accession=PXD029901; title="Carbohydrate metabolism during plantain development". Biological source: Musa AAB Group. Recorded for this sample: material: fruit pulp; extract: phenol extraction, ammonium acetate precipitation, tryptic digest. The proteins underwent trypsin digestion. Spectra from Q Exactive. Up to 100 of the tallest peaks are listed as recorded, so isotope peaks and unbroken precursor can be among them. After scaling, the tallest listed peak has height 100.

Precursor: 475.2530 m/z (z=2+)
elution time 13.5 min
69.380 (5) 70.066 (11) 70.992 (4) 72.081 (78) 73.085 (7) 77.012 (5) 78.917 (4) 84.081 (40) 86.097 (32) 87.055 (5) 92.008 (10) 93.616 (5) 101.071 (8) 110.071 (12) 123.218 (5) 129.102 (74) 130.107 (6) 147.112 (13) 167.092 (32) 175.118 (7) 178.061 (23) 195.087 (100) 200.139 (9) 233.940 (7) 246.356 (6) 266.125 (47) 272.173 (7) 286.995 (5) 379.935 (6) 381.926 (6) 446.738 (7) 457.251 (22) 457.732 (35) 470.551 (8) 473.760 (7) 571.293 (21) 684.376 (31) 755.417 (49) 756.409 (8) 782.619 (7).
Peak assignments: 175.118 = y1 +R; 457.251 = y4 +PGQ; 571.293 = y5 +N; 684.376 = y6 +L; 755.417 = y7 +A; 446.738 = y8++ +H; 195.087 = b2 +GH; 266.125 = b3 +A; 167.092 = a2; 70.066 = imm. P; 86.097 = imm. L/I; 87.055 = imm. N; 101.071 = imm. Q; 110.071 = imm. H
Match: GHALNPGQR, 99%
Modified residues: none; Observed mass: 948.491 Da